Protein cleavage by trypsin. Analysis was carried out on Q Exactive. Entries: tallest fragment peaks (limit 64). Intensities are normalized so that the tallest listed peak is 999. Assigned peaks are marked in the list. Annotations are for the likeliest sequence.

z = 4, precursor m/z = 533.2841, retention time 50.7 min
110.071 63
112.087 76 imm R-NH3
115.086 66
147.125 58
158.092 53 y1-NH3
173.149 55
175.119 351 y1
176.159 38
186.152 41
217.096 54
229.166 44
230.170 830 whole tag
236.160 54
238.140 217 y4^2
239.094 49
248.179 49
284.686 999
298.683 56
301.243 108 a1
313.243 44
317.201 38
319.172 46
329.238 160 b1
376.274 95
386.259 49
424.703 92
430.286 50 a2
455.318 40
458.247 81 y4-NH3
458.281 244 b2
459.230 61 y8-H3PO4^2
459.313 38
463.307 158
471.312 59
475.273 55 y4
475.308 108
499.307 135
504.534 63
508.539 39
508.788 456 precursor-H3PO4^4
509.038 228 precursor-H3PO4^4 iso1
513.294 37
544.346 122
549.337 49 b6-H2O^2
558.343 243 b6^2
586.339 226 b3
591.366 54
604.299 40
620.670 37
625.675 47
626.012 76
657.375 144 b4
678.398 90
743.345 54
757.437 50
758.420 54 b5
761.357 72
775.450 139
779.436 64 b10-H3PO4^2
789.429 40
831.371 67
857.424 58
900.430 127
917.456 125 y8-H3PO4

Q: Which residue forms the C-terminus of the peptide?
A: Arginine [R].

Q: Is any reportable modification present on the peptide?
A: Yes, modified as follows: a TMT 6/10/11-plex tag on the N-terminus, a TMT 6/10/11-plex tag on K6 and phosphorylation on S8.

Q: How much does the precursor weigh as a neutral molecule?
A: The value is 2129.107 Da, the product of (m/z − 1.00728) and 4.

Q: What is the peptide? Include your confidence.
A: {"(tmt)-VEQATK(tmt)PS(ph)FESGRR": 0.99}

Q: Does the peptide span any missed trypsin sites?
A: Missed cleavage count: 1; located after R13.

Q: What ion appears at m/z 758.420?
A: Identity of m/z 758.420: b5 - the first 5 residues (VEQAT), charge 1+.